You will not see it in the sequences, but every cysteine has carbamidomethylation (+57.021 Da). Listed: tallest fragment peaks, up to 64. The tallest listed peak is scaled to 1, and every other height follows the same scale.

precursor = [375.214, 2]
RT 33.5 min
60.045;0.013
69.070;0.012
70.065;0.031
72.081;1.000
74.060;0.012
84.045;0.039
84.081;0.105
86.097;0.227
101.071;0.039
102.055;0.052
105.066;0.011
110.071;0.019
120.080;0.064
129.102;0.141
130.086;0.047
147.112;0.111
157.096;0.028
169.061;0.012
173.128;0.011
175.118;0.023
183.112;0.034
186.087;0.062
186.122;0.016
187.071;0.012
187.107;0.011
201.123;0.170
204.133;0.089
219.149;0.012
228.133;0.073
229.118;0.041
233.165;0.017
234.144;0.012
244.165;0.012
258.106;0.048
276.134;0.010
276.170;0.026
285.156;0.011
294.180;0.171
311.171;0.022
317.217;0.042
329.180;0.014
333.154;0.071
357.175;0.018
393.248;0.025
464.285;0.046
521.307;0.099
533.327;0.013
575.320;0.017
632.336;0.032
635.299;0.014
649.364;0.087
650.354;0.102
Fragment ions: y1 +K (147.112), y2 +F (294.180), y3 +V (393.248), y4 +A (464.285), y5 +G (521.307), y6 +E (650.354), b2 +VE (229.118), b4 +GA (357.175), y1-18 (129.102), y1-17 (130.086), y2-18 (276.170), y6-18 (632.336), a2 (201.123), a4 (329.180), internal EG-18 (169.061), internal EG (187.071), internal GAV (228.133), internal EGA (258.106), imm V (72.081), imm E-18 (84.045), imm K-17 (84.081), imm E (102.055), imm F (120.080)
Candidate: VEGAVFK - very high, 99%
Molecular formula: C35H56N8O10; Calculated mass: 748.4119 Da; Share of listed intensity explained: 71%; Cleavages seen: 6 of 6; Protein's organism: Mytilus edulis

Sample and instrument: Taxonomy: Mytilus edulis. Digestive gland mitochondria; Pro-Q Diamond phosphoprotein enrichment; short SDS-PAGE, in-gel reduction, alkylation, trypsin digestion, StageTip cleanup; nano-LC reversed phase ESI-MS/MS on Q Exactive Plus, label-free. Conditions of this sample: material: digestive gland mitochondria; extract: phosphoprotein enrichment; treatment: hypoxia-reoxygenation (10 min anoxia, 15 min reoxygenation). Digestion enzyme: trypsin.